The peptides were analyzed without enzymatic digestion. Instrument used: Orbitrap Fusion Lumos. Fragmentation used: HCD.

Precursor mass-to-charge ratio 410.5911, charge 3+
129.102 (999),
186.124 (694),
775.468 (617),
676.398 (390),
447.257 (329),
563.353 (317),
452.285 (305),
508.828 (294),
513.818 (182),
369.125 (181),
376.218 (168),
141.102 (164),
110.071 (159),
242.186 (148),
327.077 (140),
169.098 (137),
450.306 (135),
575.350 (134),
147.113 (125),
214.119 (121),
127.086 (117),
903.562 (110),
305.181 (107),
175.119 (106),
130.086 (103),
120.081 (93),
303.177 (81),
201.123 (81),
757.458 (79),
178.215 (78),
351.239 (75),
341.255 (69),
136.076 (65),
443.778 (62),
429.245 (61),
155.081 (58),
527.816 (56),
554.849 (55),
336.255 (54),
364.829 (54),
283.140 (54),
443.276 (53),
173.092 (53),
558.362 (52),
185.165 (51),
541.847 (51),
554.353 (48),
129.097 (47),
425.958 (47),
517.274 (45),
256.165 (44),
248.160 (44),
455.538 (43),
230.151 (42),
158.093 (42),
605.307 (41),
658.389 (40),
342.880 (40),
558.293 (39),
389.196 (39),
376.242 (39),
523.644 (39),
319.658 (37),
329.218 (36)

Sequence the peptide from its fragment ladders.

Given a precursor m/z of 410.5911 and a charge of 3+, the neutral mass equals 1228.751 Da.

Stepping through the y ions from the C-terminus, beginning from water plus a proton (19.018):
y1 147.113: +128.095 = K
y2 248.160: +101.047 = T
y3 305.181: +57.021 = G
y4 376.218: +71.037 = A
y5 447.257: +71.039 = A
y6 575.350: +128.093 = K
y7 676.398: +101.048 = T
y8 775.468: +99.070 = V
y9 903.562: +128.094 = K
Step from the last y ion to MH+: 326.20 = residues left unassigned

These steps get as far as [326.20 Da]KVTKAAGTK, leaving the gaps open.

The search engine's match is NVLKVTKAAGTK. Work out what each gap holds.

Gap 326.20 -> NVL (326.195)
Total: 1228.750 Da calculated, 1228.751 Da from the precursor.

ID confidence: 99%
Peak labels:
y1: 147.113
y2: 248.160
y3: 305.181
y4: 376.218
y5: 447.257
y6: 575.350
y7: 676.398
y8: 775.468
y9: 903.562
y9(2+): 452.285
y10(2+): 508.828
y11(2+): 558.362
b2: 214.119
y1-H2O: 129.102
y1-NH3: 130.086
y2-H2O: 230.151
y5-H2O: 429.245
y7-H2O: 658.389
y8-H2O: 757.458
y9-H2O(2+): 443.276
a2: 186.124
internal VT: 201.123
internal LK: 242.186
internal KVT: 329.218
internal VLK: 341.255